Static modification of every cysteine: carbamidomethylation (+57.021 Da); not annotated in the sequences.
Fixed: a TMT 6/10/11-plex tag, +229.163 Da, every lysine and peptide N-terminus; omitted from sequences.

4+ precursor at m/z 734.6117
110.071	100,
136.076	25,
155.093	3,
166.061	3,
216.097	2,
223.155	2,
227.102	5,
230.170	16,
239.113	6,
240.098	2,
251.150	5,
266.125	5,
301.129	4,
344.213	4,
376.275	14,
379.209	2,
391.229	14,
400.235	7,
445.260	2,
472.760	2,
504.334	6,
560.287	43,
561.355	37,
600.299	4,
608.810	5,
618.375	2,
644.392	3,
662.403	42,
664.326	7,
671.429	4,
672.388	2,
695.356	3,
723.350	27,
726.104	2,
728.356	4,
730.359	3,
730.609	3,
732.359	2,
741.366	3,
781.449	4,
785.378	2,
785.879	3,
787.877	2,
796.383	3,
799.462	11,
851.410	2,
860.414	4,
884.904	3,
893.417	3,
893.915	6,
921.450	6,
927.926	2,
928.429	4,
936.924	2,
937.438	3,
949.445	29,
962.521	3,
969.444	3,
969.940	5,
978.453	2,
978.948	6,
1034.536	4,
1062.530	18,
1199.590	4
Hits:
#1 NTDYPELHQQNTDSTYHTGQK - 99%
Modified residues: only the fixed ones | Formula: C120[13C]8H193N33[15N]2O44 | Precursor mass error: +0.9 ppm | Protein match: Golgin subfamily A member 5 (Golga5, Q3ZU82) | Protein positions: 39-59 | Species: Rattus norvegicus | Neutral mass: 2934.418 Da | Order not fixed by the main ion series: P5-E6, T12-D13
Marked peaks:
376.275: y1 +K
504.334: y2 +Q
561.355: y3 +G
662.403: y4 +T
799.462: y5 +H
400.235: y5^2
962.521: y6 +Y
344.213: b1 +N
445.260: b2 +T
560.287: b3 +D
723.350: b4 +Y
949.445: b6 +PE
1062.530: b7 +L
1199.590: b8 +H
600.299: b8^2
664.326: b9^2 +Q
728.356: b10^2 +Q
785.378: b11^2 +N
893.417: b13^2 +TD
936.924: b14^2 +S
644.392: y4-H2O
781.449: y5-H2O
391.229: y5-H2O^2
472.760: y6-H2O^2
796.383: y12-NH3^2
860.414: y13-NH3^2
884.904: b13-NH3^2
927.926: b14-H2O^2
978.453: b15-H2O^2
978.948: b15-NH3^2
695.356: a4
921.450: a6
1034.536: a7
730.359: parent-NH3^4
216.097: int NT
223.155: int LH-CO
227.102: int PE
239.113: int HT
251.150: int LH
266.125: int HQ
301.129: int YH
379.209: int LHQ
110.071: imm H
136.076: imm Y
230.170: intact tag
730.609: parent-NH3^4 isotope
785.879: b11^2 isotope
893.915: b13^2 isotope
928.429: b14-H2O^2 isotope

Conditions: The sample comes from Rattus norvegicus. Thermal proteome profiling is applied to tissues from animals dosed with the histone deacetylase inhibitor panobinostat, and to whole blood, to map proteome-wide thermal stability and organ-specific target and off-target engagement. Samples heated across a temperature range are multiplexed with TMT10 labels, so each run holds several temperature points. Digested with trypsin. Precursors were fragmented using HCD; instrument: Q Exactive.